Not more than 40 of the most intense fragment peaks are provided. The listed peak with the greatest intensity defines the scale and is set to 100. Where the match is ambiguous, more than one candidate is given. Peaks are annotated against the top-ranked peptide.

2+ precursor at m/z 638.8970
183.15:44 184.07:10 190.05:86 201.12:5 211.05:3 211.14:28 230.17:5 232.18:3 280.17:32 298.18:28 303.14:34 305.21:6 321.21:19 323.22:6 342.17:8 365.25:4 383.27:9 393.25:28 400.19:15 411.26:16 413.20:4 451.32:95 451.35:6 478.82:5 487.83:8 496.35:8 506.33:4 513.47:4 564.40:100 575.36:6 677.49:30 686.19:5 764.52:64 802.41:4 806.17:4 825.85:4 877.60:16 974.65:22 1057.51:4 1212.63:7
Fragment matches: 451.32 = y1, 564.40 = y2, 677.49 = y3, 764.52 = y4, 877.60 = y5, 974.65 = y6, 487.83 = y6++, 190.05 = b1, 303.14 = b2, 400.19 = b3, 478.82 = y6-H2O++, 183.15 = internal-LP-CO, 201.12 = internal-LS, 211.14 = internal-LP, 280.17 = internal-PLS-H2O, 298.18 = internal-PLS, 411.26 = internal-LPLS, 305.21 = whole tag
Sequences that fit: {"[+42.0106]-M[+15.9949]LPLSLLK[+304.2071]": "99%"}
PTMs: acetylation on the N-terminus, oxidation on M1 and a TMTpro tag on K8 | Molecular formula: C53[13C]7H106N10[15N]2O15S | Calculated monoisotopic mass: 1275.7797 Da | Error: -0.2 ppm | Explained intensity: 81% | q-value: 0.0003 | Source protein: U6 snRNA-associated Sm-like protein LSm4 (Lsm4, Q9QXA5) | Protein positions: 1-8 | Species: Mus musculus

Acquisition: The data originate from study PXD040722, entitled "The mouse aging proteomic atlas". The sample under study is from Mus musculus. The sample: strain: C57BL/6J; genotype: wild type; mixed in run: ages 6, 15, 24 and 30 months. Cleavage enzyme: trypsin. The data come from Orbitrap Fusion Lumos.